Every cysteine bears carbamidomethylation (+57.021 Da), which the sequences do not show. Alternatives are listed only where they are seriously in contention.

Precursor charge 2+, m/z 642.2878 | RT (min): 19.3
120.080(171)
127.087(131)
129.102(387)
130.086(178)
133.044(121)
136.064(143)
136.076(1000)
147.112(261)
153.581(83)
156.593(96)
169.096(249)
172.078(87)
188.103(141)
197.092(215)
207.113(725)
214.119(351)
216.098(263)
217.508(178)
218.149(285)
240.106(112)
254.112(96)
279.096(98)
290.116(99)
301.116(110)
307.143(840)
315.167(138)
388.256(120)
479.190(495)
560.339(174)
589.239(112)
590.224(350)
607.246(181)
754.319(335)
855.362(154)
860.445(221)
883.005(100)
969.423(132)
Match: VNTNTFQGDCK (very strong, 99%)
Modified residues: only the fixed ones
Calculated mass: 1282.5612 Da
Source protein: FZ domain-containing protein (PROFUN_06427, A0A2P6NP12)
Taxon: Planoprotostelium fungivorum
Residues the ladder does not order: V1-N2, G8-D9
Assignments:
307.143,y2
479.190,y4
129.102,y1-H2O
214.119,b2
590.224,y5-NH3
754.319,y6
216.098,internal-NT
147.112,y1
197.092,b2-NH3
607.246,y5
130.086,y1-NH3
120.080,imm(F)
855.362,y7
188.103,internal-NT-CO
315.167,b3
133.044,imm(C(cam))
589.239,y5-H2O
301.116,internal-QGD
290.116,y2-NH3

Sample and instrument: Species in the dataset: Lodderomyces parapsilosis and Planoprotostelium fungivorum. Sample details: material: amoeba trophozoite cytoplasmic granules; medium: 2 mM phosphate buffer with Candida parapsilosis as food; extract: 2% acetic acid extract of membrane pellet, 10 kDa concentrated. Cleavage enzyme: trypsin. Spectra were acquired on Q Exactive HF.